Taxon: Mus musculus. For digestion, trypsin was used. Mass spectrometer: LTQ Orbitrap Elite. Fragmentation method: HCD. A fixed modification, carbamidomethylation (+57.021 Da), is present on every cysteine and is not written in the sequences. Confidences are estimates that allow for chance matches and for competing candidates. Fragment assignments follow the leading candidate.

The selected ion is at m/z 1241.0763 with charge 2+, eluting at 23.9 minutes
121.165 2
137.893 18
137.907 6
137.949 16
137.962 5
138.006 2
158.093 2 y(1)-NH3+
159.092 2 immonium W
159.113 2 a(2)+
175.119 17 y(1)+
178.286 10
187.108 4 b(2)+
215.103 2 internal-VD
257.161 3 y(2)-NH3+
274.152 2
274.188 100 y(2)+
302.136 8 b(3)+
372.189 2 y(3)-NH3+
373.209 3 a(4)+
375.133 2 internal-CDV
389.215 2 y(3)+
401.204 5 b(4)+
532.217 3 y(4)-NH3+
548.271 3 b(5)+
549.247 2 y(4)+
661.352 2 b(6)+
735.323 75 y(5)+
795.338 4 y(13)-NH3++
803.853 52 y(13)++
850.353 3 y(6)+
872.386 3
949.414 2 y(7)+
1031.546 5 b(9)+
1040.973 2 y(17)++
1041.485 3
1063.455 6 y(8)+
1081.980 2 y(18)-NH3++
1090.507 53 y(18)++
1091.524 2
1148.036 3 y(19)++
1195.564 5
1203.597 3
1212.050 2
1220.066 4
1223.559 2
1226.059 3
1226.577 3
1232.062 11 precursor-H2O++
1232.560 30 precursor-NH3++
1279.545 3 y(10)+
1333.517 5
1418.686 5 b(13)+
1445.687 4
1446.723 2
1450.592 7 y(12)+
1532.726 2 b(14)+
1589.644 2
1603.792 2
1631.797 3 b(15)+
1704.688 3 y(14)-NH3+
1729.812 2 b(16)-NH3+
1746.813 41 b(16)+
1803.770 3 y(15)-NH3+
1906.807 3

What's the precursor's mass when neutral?
2480.138 Da, where the mass equals 2 times (m/z − 1.00728).

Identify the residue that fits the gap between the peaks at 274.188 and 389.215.
The gap amounts to 115.027; the matching residue is aspartate (D) at residue mass 115.027.

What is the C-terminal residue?
R, that is, arginine.

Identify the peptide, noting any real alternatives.
SVDVFLVDRGNSENVDWCDVR, very strong, 99%

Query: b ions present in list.
b2, b3, b4, b5, b6, b9, b13, b14, b15 and b16.

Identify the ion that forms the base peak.
m/z 274.188 is assigned as y(2)+, that is, the last 2 residues (VR), charge 1+.

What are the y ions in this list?
y1, y2, y3, y4, y5, y6, y7, y8, y10, y12, y13, y17, y18 and y19.